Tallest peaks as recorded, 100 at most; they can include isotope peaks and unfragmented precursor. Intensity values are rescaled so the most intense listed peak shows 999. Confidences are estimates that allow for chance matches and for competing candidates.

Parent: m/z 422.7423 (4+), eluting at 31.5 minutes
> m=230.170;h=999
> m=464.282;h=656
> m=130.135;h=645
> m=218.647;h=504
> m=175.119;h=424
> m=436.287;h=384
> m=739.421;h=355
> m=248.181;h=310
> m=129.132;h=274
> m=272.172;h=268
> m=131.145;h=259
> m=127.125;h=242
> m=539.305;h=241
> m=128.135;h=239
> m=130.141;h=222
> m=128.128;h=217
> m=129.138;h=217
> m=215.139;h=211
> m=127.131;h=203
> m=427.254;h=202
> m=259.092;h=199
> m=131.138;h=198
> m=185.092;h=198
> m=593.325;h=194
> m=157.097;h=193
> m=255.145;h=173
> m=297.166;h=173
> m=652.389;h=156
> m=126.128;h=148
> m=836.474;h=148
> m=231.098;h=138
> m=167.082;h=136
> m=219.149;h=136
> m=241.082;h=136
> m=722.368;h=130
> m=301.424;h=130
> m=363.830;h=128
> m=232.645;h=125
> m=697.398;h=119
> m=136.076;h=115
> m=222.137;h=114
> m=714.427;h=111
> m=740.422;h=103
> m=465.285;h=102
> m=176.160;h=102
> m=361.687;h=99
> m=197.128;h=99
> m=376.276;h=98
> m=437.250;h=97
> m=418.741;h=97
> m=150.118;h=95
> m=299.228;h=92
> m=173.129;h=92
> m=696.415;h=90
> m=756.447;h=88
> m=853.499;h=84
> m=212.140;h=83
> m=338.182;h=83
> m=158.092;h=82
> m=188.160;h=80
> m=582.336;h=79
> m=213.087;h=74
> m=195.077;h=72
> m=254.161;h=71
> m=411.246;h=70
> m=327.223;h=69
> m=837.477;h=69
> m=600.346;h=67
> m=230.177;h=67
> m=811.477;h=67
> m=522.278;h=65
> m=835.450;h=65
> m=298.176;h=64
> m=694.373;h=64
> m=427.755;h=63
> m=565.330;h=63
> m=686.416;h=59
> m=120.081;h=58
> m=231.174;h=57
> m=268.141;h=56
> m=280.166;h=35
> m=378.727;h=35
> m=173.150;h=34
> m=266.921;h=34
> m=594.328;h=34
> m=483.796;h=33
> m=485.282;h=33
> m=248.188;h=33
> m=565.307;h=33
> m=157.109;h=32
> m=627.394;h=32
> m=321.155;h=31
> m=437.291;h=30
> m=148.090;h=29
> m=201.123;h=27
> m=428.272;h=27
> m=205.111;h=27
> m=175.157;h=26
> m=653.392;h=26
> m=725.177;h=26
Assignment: (tmt)-PHEELPSLQRPR
Reliability: almost certain
Modifications: a TMT 6/10/11-plex tag on the N-terminus
Formula: C71[13C]4H123N22[15N]O21
Monoisotopic mass: 1686.9368 Da
Precursor mass error: +1.9 ppm
Backbone bonds with an ion: 9 of 11
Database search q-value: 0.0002
Species: Mus musculus
Precursor neutral mass: 1686.940 Da
Fragment annotation:
175.119,y1
272.172,y2
428.272,y3
756.447,y6
378.727,y6^2
853.499,y7
427.254,y7^2
483.796,y8^2
327.223,b1
464.282,b2
232.645,b2^2
593.325,b3
297.166,b3^2
722.368,b4
361.687,b4^2
835.450,b5
157.109,y1-18
158.092,y1-17
254.161,y2-18
255.145,y2-17
411.246,y3-17
539.305,y4-17
652.389,y5-17
739.421,y6-17
836.474,y7-17
418.741,y7-17^2
299.228,a1
436.287,a2
565.330,a3
694.373,a4
157.097,PS-28 internal
167.082,PS-18 internal
173.129,SL-28 internal
185.092,PS internal
201.123,SL internal
231.098,EE-28 internal
241.082,EE-18 internal
259.092,EE internal
280.166,LPS-18 internal
298.176,LPS internal
485.282,SLQR internal
582.336,PSLQR internal
230.170,whole tag
126.128,tag reporter
127.125,tag reporter
127.131,tag reporter
128.128,tag reporter
128.135,tag reporter
129.132,tag reporter
129.138,tag reporter
130.135,tag reporter
130.141,tag reporter
131.138,tag reporter
131.145,tag reporter
231.174,whole tag iso1
427.755,y7^2 iso1
437.291,a2 iso1
465.285,b2 iso1
594.328,b3 iso1
653.392,y5-17 iso1
740.422,y6-17 iso1
837.477,y7-17 iso1

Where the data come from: The specimen is from Mus musculus. Recorded for this sample: run type: fraction series; material: hippocampus; time: 12 months of age; extract: RIPA-insoluble fraction (8 M urea, 2% SDS); tmt mix: wild type and N40K transgenic; fraction: 33. The sample was digested using trypsin. Acquired on Q Exactive HF with HCD.